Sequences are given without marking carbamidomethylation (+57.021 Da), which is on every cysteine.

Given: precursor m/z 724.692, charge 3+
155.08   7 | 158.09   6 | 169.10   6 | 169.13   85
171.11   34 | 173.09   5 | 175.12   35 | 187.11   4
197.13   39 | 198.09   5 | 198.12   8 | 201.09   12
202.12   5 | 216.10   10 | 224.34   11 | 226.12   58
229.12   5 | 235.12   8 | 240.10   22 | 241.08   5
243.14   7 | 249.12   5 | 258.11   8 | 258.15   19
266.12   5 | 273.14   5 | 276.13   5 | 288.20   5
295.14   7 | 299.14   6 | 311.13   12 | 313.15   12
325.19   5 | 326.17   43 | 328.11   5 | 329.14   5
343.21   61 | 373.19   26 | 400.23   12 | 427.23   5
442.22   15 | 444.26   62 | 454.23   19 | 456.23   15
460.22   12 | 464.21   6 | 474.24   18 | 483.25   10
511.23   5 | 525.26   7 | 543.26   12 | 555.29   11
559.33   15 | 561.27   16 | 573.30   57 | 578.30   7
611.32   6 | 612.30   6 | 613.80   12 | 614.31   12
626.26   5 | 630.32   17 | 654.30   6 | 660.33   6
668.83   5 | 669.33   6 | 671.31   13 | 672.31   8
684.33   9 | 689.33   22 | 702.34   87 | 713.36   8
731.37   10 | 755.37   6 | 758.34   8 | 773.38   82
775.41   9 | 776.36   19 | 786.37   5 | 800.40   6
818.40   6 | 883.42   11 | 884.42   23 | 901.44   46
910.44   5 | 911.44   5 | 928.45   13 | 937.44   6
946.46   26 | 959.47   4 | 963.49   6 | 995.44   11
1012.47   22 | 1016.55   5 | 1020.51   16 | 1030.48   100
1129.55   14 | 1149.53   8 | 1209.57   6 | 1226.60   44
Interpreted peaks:
- 1030.48: y9
- 702.34: y6
- 169.13: internal PV-CO
- 773.38: y7
- 444.26: y4
- 343.21: y3
- 226.12: internal PQ
- 573.30: y5
- 901.44: y8
- 1226.60: y11
- 197.13: internal PV
- 175.12: y1
- 171.11: b2
- 946.46: b9
- 373.19: internal PQF
- 689.33: internal PQFTSQ
- 1012.47: y9-H2O
- 240.10: internal EQ-H2O
- 258.15: b3
- 454.23: internal QPVE
- 474.24: internal PQFT
- 630.32: b6
- 561.27: internal PQFTS
- 442.22: y8-H2O(2+)
- 1129.55: y10
- 928.45: b9-H2O
- 313.15: internal SPQ
- 311.13: internal EQA-H2O
- 613.80: y11(2+)
- 460.22: internal SPQF
- 201.09: internal AE
- 883.42: y8-H2O
- 555.29: y5-H2O
- 216.10: internal SQ
- 483.25: b5
- 731.37: b7
- 684.33: y6-H2O
- 198.12: internal PQ-CO
- 258.11: internal EQ
- 713.36: b7-H2O
- 295.14: internal SPQ-H2O
- 464.21: internal QFTS
- 654.30: internal PVEQAE
- 818.40: b8
- 158.09: y1-NH3
- 669.33: y12-H2O(2+) 13C
- 755.37: y7-H2O
- 800.40: b8-H2O
- 169.10: internal PA
- 1209.57: y11-NH3
- 173.09: internal AE-CO
- 329.14: internal EQA
- 325.19: internal QPV
- 668.83: y12-H2O(2+)
- 249.12: internal FT
- 229.12: internal VE
- 276.13: internal QF
- 427.23: y4-NH3
- 198.09: internal SQ-H2O
- 187.11: internal VS
Likeliest peptide: AVSPQFTSQPVEQAEETPAR
Est. probability: 0.99
PTMs: none; Elemental formula: C93H146N26O34; Cleavages seen: 16 of 19; Observed mass: 2171.054 Da

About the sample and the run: The origin of the sample is Streptomyces peucetius subsp. caesius. Digestion was done with trypsin. Which instrument and fragmentation? Q Exactive HF and HCD.